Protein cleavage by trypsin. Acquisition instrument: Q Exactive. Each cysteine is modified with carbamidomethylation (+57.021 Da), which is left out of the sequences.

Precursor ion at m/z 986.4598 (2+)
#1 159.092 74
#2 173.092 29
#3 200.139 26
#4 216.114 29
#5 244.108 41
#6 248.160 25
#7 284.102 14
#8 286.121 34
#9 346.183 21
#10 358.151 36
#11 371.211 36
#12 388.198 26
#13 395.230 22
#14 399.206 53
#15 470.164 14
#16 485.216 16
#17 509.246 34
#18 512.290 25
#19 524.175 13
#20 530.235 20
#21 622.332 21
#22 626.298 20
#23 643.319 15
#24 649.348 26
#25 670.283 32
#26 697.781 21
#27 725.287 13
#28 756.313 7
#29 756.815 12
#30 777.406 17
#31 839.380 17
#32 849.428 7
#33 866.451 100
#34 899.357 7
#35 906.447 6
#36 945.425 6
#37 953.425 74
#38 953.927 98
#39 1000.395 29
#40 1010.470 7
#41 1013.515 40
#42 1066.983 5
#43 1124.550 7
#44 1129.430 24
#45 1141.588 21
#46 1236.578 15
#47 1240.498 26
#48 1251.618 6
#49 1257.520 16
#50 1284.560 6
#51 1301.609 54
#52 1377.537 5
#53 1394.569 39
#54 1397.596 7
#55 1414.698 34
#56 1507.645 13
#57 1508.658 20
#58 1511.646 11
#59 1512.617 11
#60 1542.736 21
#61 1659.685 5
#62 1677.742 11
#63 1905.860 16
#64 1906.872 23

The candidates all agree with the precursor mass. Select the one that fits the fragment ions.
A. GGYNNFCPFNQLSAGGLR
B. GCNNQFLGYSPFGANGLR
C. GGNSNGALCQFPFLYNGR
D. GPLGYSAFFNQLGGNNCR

C, i.e. GGNSNGALCQFPFLYNGR.

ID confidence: 99%
Fragment annotation: 866.451 = y7, 1301.609 = y10, 1013.515 = y8, 1414.698 = y11, 509.246 = y4, 346.183 = y3, 1141.588 = y9, 622.332 = y5, 1542.736 = y13, 470.164 = b6-NH3, 1124.550 = y9-NH3, 849.428 = y7-NH3